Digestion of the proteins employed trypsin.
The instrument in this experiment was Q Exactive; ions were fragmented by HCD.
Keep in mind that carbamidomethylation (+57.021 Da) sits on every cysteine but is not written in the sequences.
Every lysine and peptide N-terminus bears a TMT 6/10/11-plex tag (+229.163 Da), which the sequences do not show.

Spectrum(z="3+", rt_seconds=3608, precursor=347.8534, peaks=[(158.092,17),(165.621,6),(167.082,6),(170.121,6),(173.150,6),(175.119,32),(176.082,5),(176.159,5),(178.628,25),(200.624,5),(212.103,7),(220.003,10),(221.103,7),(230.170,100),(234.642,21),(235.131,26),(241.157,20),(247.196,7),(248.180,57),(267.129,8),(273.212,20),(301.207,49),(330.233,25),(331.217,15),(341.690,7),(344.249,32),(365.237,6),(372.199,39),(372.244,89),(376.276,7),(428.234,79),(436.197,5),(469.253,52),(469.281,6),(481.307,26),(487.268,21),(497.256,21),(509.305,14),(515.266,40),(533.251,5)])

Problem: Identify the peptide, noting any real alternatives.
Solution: {"AAHPNM[Oxidation]R": 0.98}

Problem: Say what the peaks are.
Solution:
  158.092 y1-NH3+
  175.119 y1+
  230.170 cleaved tag
  235.131 y4-CH4SO++
  267.129 y4++
  273.212 a1+
  301.207 b1+
  344.249 a2+
  372.199 y3-CH4SO+
  372.244 b2+
  436.197 y3+
  469.253 y4-CH4SO+
  481.307 a3+
  509.305 b3+
  533.251 y4+

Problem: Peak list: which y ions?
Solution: y1, y3 and y4.

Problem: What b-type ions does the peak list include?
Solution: b1, b2 and b3.

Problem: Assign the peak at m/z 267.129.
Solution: That peak, m/z 267.129, is y4++: the last 4 residues (PNMR), charge 2+.